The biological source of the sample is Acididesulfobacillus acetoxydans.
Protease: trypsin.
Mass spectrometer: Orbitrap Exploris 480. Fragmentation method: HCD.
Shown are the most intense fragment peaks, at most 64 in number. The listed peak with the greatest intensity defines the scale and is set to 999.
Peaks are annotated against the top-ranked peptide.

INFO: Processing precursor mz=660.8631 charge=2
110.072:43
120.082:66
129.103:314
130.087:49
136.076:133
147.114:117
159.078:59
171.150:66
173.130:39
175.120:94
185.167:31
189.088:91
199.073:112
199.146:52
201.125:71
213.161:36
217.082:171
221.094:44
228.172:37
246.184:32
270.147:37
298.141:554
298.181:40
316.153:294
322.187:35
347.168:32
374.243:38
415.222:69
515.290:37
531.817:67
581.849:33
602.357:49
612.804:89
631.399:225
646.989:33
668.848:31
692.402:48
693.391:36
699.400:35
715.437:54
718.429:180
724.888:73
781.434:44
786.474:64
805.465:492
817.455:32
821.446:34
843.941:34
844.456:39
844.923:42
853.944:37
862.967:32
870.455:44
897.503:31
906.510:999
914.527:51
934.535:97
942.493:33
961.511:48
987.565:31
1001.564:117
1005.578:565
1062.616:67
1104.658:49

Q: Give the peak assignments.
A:
175.120 y1 +R
322.187 y2 +F
631.399 y5 +PVL
718.429 y6 +S
805.465 y7 +S
906.510 y8 +T
1005.578 y9 +V
1104.658 y10 +V
217.082 b2 +DT
316.153 b3 +V
415.222 b4 +V
987.565 y9-18
199.073 b2-18
298.141 b3-18
189.088 a2
171.150 internal VV-28
173.130 internal TV-28
185.167 internal VL-28
199.146 internal VV
201.125 internal TV
213.161 internal VL
120.082 imm F

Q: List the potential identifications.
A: DTVVTSSPVLFR
Estimated confidence: very strong, 99%
Lower-ranked matches: nothing close
Likely co-fragmented peptide: YGVSQAILDGVAK, charge 2, m/z 660.87; its peaks: y1 147.114, b2 221.094, y4 374.243, y6 602.357, y7 715.437, y8 786.474, y10 1001.564